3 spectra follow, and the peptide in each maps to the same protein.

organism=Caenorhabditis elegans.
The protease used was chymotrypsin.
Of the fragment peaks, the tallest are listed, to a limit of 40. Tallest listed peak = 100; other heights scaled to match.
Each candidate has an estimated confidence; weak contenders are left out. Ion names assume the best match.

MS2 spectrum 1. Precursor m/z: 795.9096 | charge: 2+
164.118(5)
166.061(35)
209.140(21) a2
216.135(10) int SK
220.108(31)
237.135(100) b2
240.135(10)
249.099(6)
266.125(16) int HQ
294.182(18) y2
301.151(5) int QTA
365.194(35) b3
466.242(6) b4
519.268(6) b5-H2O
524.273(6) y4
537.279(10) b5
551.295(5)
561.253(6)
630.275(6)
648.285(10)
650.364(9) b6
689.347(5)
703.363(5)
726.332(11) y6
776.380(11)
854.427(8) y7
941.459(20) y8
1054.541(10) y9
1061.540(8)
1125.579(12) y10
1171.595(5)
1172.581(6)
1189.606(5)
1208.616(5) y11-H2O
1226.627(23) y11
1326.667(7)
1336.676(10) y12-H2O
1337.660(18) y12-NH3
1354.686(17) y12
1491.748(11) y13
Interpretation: VHQTAISKSDTEKF
Estimated confidence: almost certain

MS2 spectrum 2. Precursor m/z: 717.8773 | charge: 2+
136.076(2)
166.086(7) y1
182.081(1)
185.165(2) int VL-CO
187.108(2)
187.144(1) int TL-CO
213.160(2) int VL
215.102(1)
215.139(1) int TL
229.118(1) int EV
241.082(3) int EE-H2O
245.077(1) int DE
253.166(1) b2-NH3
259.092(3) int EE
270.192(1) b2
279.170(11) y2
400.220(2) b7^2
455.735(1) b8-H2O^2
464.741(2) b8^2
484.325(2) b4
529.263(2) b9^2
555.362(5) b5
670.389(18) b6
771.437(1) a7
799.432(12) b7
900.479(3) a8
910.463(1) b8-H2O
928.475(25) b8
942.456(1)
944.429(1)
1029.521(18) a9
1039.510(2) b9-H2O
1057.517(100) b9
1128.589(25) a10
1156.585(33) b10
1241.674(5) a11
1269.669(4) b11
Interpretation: LRTLADEEEVLF
Estimated confidence: almost certain

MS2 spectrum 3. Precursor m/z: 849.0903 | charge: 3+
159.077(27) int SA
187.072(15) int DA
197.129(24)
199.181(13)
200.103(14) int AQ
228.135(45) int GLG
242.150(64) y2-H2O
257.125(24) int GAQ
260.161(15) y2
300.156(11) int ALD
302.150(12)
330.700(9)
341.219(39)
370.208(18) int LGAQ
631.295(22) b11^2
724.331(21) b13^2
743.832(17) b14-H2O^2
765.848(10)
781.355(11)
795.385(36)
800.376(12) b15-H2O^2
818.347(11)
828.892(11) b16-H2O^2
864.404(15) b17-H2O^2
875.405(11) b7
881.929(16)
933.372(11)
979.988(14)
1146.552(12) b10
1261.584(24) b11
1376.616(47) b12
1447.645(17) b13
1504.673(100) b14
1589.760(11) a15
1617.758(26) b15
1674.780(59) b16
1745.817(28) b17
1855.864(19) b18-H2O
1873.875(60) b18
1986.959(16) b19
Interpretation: SKIDRC[Carbamidomethyl]DSALDDAGLGAQLIDAQI
Estimated confidence: almost certain

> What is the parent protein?
CSD domain-containing protein (cey-3, P91398).

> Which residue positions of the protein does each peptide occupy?
VHQTAISKSDTEKF (91-104), LRTLADEEEVLF (106-117), SKIDRCDSALDDAGLGAQLIDAQI (242-265).

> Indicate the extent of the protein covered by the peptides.
In residues: 50 of 265, or 19%.